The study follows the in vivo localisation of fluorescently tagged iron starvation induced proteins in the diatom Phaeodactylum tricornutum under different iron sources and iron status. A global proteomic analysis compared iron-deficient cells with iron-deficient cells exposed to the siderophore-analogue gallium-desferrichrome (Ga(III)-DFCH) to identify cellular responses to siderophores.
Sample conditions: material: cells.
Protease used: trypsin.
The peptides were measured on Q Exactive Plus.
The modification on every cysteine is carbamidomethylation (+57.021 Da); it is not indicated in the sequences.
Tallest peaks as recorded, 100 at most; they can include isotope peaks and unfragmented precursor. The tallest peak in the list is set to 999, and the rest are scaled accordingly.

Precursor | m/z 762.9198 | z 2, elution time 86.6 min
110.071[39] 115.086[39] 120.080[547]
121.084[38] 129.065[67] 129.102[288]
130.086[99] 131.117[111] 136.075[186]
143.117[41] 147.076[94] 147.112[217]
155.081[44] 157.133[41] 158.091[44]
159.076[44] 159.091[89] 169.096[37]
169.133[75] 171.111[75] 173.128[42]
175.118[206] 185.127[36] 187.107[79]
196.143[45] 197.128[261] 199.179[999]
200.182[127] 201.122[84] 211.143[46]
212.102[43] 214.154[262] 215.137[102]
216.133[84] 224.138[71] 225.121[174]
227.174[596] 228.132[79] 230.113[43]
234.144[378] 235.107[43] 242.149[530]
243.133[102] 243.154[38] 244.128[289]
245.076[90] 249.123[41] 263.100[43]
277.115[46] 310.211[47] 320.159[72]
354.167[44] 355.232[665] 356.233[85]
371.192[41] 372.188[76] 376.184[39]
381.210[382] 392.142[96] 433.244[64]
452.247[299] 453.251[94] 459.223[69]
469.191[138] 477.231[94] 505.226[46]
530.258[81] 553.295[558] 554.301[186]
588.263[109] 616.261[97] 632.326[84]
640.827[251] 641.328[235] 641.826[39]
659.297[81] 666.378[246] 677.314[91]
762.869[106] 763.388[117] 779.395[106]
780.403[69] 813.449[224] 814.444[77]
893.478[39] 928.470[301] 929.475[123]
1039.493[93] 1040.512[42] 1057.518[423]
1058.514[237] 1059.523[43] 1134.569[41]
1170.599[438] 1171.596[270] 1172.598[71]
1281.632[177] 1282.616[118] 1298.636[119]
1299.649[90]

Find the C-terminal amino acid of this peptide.
Lysine, K.

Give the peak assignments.
120.080 F immonium, 121.084 F immonium 13C, 129.102 y(1)-H2O, 130.086 y(1)-NH3, 147.112 y(1), 197.128 int IT-H2O, 199.179 a(2), 200.182 a(2) 13C, 214.154 int LQ-CO, 215.137 int IT, 216.133 y(2)-H2O, 225.121 int LE-H2O, 227.174 b(2), 234.144 y(2), 235.107 int FS, 242.149 int LQ, 243.133 int LE, 243.154 int LQ 13C, 245.076 int ED, 263.100 int DF, 320.159 int TAF, 355.232 b(3), 356.233 b(3) 13C, 371.192 int QLE, 376.184 int DFI, 381.210 y(3), 392.142 int EDF, 433.244 int FITA, 452.247 y(4), 453.251 y(4) 13C, 477.231 int DFIT, 505.226 int LEDF, 553.295 y(5), 554.301 y(5) 13C, 640.827 y(11)-H2O++, 641.328 y(11)-H2O++ 13C, 641.826 y(11)-H2O++ 13C2, 666.378 y(6), 813.449 y(7), 928.470 y(8), 929.475 y(8) 13C, 1057.518 y(9), 1058.514 y(9) 13C, 1059.523 y(9) 13C2, 1170.599 y(10), 1171.596 y(10) 13C, 1172.598 y(10) 13C2, 1281.632 y(11)-NH3

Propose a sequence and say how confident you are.
1. ILQLEDFITAFSK: 99%